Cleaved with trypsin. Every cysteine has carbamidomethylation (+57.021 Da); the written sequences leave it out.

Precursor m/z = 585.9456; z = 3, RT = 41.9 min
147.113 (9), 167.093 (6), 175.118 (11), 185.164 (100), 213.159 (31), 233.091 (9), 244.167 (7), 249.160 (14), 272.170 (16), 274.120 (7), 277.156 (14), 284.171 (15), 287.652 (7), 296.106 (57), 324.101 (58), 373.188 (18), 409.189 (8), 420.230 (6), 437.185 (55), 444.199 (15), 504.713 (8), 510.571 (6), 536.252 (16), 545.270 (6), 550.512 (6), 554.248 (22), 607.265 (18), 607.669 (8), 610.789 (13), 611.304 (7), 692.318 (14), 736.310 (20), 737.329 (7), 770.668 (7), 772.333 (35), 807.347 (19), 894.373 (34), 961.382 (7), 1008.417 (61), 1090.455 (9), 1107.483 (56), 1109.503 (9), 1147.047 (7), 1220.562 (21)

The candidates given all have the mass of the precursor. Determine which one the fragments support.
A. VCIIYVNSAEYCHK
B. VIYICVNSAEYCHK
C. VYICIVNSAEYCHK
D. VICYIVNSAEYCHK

D, peptide VICYIVNSAEYCHK.

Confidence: firm, 99%
Labelled peaks:
- a2, 185.164
- y8, 1008.417
- int CY, 324.101
- int CY-CO, 296.106
- y9, 1107.483
- int ICY, 437.185
- y12++, 772.333
- y7, 894.373
- b2, 213.159
- y9++, 554.248
- y10, 1220.562
- y5, 736.310
- y6, 807.347
- y4, 607.265
- b3, 373.188
- b4, 536.252
- y2, 284.171
- y3, 444.199
- int YI, 277.156
- y11++, 692.318
- int YI-CO, 249.160
- y10++, 610.789
- y1, 147.113
- y9-NH3, 1090.455
- y8++, 504.713
- int IC, 274.120